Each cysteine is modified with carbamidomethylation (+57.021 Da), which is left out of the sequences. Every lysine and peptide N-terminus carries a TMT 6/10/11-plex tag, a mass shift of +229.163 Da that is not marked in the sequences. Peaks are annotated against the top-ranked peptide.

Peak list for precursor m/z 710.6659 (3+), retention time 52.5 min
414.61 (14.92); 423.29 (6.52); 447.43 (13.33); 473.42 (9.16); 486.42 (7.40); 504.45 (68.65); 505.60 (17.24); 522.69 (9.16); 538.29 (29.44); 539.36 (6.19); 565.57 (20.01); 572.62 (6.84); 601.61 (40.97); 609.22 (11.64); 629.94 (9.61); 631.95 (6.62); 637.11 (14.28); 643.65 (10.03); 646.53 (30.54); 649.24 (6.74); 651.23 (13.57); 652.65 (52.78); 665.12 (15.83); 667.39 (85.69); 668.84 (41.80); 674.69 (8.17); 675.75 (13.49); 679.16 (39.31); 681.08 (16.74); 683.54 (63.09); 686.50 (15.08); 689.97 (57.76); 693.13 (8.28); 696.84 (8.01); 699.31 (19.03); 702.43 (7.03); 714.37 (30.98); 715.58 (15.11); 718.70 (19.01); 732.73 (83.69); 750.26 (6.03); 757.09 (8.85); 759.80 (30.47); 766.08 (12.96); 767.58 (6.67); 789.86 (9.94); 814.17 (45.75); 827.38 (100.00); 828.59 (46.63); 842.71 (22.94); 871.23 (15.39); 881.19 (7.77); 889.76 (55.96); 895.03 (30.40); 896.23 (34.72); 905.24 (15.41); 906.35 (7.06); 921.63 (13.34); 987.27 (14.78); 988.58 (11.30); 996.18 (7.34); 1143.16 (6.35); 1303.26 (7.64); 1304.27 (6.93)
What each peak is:
447.43 → y4
473.42 → b3
486.42 → y5-18
504.45 → y5
505.60 → y5 M+1
572.62 → y10^2+
601.61 → b4
649.24 → y6-18
652.65 → y11^2+
667.39 → y6
686.50 → a5
714.37 → b5
732.73 → b11^2+
814.17 → b12^2+
827.38 → b6
842.71 → b13^2+
871.23 → b14^2+
921.63 → b15^2+
Best hit: AGDQIICM[Oxidation]DDVYGGTNR
Match confidence: 99%
Chemical formula: C84[13C]4H141N24[15N]O32S2
Explained intensity: 43%
Bonds covered: 10 of 16
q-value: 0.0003
Protein match: Cystathionine gamma-lyase (CTH, P32929)
Residues: 103-119
Organism: Homo sapiens
Order not fixed by the main ion series: A1-D3, M8-V11, N16-R17

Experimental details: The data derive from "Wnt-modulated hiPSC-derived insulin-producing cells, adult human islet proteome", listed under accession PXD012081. Organism of origin: Homo sapiens. Sample conditions: run type: fraction series; material: hiPSC-derived pancreatic endocrine cells and adult pancreatic islets (mixed in TMT pool); extract: basic pH reversed-phase peptide fraction. Proteins were digested with trypsin. The fragmentation method was CID, and the measurements were made on Orbitrap Fusion. Expect fragment mass errors of up to 0.5 m/z.